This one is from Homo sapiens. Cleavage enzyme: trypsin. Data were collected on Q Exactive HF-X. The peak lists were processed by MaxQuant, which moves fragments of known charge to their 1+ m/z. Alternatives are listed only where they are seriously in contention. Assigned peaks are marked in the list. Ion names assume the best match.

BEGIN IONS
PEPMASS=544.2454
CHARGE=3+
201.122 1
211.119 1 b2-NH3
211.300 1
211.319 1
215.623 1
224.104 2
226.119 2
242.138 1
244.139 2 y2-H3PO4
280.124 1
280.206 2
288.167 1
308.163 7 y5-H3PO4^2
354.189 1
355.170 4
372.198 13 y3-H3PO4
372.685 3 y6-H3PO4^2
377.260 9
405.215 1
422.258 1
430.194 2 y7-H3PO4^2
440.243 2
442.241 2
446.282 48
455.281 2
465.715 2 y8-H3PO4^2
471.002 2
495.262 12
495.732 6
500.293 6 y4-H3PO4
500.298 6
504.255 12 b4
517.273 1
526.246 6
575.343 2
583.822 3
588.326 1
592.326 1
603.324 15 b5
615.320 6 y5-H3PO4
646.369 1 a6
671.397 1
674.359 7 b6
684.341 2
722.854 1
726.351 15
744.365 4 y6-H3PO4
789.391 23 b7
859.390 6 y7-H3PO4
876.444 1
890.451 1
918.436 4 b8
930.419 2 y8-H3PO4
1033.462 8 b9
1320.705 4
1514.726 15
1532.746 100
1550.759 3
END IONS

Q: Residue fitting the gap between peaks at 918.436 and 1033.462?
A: Here the gap is 115.026, a match for aspartate (D) with its residue mass of 115.027.

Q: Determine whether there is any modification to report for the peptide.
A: Yes. Modification entry: phosphorylation on S12.

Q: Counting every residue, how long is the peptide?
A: A total of 13 residues.

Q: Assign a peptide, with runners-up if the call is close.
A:
1. ARFEVADEDKQS[+79.9663]R - almost certain, 99%

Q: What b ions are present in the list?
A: b4, b5, b6, b7, b8 and b9.

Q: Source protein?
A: Transmembrane protein 134 (TMEM134, Q9H6X4), residues 42 to 54.